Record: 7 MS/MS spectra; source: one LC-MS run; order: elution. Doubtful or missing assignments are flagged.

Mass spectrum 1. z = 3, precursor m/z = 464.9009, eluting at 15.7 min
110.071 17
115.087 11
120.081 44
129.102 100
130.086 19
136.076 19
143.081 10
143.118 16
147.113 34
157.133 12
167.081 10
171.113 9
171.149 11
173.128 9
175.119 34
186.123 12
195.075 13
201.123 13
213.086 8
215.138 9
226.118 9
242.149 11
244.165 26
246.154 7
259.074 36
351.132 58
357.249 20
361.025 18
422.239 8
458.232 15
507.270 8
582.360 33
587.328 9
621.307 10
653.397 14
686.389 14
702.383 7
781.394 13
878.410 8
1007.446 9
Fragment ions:
175.119: y1+ +R
246.154: y2+ +A
507.270: y4+ +NF
621.307: y5+ +N
878.410: y8+ +DAA
1007.446: y9+ +E
201.123: b2+ +IS
173.128: a2+
120.081: immonium F
Putative peptide: ISGKEDAANNFAR
Confidence in the match: 95%
Other candidates: none close
Calculated monoisotopic mass: 1391.6793 Da; Intensity explained: 19%; Order not shown by the fragments: I1-S2, G3-K4, D6-A8, N10-F11

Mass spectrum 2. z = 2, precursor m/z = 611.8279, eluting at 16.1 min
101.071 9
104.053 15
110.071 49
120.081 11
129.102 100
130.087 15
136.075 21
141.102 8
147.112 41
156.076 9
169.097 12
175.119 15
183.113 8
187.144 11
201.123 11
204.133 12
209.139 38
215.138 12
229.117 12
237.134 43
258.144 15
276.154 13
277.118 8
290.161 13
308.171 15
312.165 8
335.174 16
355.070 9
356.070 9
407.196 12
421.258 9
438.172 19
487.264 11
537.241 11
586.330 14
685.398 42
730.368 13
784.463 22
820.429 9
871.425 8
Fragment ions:
175.119: y1+ +R
487.264: y5+
586.330: y6+ +V
685.398: y7+ +V
784.463: y8+ +V
438.172: b4+
537.241: b5+ +V
312.165: y3-NH3+
258.144: internal-VGT
101.071: immonium Q
110.071: immonium H
Putative peptide: DGQHVVVGTPGR with an M+1 precursor
Confidence in the match: 75%
Other candidates: none close

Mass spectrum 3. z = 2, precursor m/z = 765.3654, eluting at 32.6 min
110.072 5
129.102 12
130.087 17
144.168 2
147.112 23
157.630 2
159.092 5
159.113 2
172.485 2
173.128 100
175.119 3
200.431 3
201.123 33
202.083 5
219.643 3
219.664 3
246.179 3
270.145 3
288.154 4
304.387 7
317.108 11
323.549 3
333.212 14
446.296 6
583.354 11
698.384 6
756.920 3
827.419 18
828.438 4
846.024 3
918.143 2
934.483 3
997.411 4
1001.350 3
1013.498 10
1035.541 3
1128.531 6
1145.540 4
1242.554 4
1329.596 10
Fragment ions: nothing assigned
Putative peptide: no confident match

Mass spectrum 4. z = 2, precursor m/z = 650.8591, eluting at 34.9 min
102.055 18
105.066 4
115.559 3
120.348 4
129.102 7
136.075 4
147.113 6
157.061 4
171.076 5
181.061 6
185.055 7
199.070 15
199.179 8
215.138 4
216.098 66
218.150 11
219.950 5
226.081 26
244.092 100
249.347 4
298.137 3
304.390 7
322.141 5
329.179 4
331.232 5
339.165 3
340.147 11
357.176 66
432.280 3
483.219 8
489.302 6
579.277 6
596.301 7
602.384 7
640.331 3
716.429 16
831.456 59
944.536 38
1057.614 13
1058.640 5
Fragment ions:
147.113: y1+ +K
218.150: y2+ +A
331.232: y3+ +I
432.280: y4+ +T
489.302: y5+ +G
602.384: y6+ +L
716.429: y7+ +N
831.456: y8+ +N[Deamidated]
944.536: y9+ +I
1057.614: y10+ +L
244.092: b2+ +NE
357.176: b3+ +L
129.102: y1-H2O+
226.081: b2-H2O+
339.165: b3-H2O+
340.147: b3-NH3+
216.098: a2+
329.179: a3+
215.138: internal-TI
102.055: immonium E
Putative peptide: NELIN[Deamidated]NLGTIAK
Confidence in the match: 98%
Other candidates: none close
Calculated monoisotopic mass: 1299.7034 Da; Intensity explained: 81%; Order not shown by the fragments: N1-E2

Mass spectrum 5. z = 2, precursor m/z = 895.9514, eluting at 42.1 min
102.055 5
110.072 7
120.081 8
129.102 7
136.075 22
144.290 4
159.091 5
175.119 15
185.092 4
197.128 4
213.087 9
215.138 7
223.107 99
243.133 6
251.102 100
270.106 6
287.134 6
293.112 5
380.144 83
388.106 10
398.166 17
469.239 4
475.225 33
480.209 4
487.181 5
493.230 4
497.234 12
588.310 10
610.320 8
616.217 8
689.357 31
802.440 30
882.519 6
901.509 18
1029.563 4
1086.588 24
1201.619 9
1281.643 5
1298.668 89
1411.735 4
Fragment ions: nothing assigned
Putative peptide: unidentified

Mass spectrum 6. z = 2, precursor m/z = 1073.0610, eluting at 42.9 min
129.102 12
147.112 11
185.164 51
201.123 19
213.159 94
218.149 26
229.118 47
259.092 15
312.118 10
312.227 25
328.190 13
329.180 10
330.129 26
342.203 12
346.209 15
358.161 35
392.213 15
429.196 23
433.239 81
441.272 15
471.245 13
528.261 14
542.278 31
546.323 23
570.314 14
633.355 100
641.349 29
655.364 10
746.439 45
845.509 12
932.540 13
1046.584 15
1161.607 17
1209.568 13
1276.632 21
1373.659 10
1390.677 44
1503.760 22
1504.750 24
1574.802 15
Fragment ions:
147.112: y1+ +K
218.149: y2+ +A
346.209: y3+ +Q
433.239: y4+ +S
546.323: y5+ +L
633.355: y6+ +S
746.439: y7+ +I
845.509: y8+ +V
932.540: y9+ +S
1046.584: y10+ +N
1161.607: y11+ +D
1276.632: y12+ +D
1390.677: y13+ +N
1503.760: y14+ +L
1574.802: y15+ +A
213.159: b2+ +LV
312.227: b3+ +V
441.272: b4+ +E
570.314: b5+ +E
641.349: b6+ +A
129.102: y1-H2O+
201.123: y2-NH3+
329.180: y3-NH3+
1373.659: y13-NH3+
185.164: a2+
229.118: internal-VE
259.092: internal-EE
312.118: internal-EEA-H2O
330.129: internal-EEA
358.161: internal-VEE
429.196: internal-VEEA
Putative peptide: LVVEEALNDDNSVISLSQAK with an M+1 precursor
Confidence in the match: 99%
Other candidates: none close
Calculated monoisotopic mass: 2143.1008 Da; Intensity explained: 86%; Order not shown by the fragments: L1-V2

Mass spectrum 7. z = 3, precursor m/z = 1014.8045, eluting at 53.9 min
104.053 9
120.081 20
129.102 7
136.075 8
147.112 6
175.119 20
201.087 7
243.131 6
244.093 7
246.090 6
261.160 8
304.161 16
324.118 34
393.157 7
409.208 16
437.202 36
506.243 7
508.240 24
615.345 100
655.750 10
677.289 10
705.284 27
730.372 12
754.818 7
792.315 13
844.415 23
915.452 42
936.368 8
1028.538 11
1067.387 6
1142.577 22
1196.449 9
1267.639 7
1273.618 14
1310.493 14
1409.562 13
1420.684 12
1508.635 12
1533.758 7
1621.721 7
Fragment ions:
175.119: y1+ +R
304.161: y2+ +E
615.345: y5+ +PTI
730.372: y6+ +D
844.415: y7+ +N
915.452: y8+ +A
1028.538: y9+ +L
1142.577: y10+ +N
1273.618: y11+ +M
1420.684: y12+ +F
1533.758: y13+ +L
677.289: b5+
792.315: b6+ +N[Deamidated]
936.368: b8+ +GS
1196.449: b10+ +ME
1310.493: b11+ +N
655.750: b11++
1409.562: b12+ +V
705.284: b12++
1508.635: b13+ +V
754.818: b13++
1621.721: b14+ +L
243.131: internal-IE
244.093: internal-EN
246.090: internal-MN
261.160: internal-LF
393.157: internal-FMN
506.243: internal-LFMN
104.053: immonium M
120.081: immonium F
Putative peptide: RDFEEN[Deamidated]GSMENVVLFMNLANDPTIER with an M+1 precursor
Confidence in the match: 90%
Other candidates: none close
Calculated monoisotopic mass: 3040.3906 Da; Intensity explained: 76%; Order not shown by the fragments: R1-E5, G7-S8, M9-E10, P22-I24

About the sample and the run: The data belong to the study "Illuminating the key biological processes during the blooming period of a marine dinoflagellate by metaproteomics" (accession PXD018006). Sampled organism(s): Prorocentrum donghaiense. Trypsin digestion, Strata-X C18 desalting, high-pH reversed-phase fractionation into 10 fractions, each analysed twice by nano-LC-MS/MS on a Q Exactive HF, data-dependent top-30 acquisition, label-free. Recorded for this sample: material: cells (field phytoplankton); setting: coastal sea, dinoflagellate bloom area; extract: tryptic peptides, high-pH reversed-phase fraction. Enzyme used for proteolysis: trypsin. MS2 spectra: HCD, acquired on Q Exactive HF.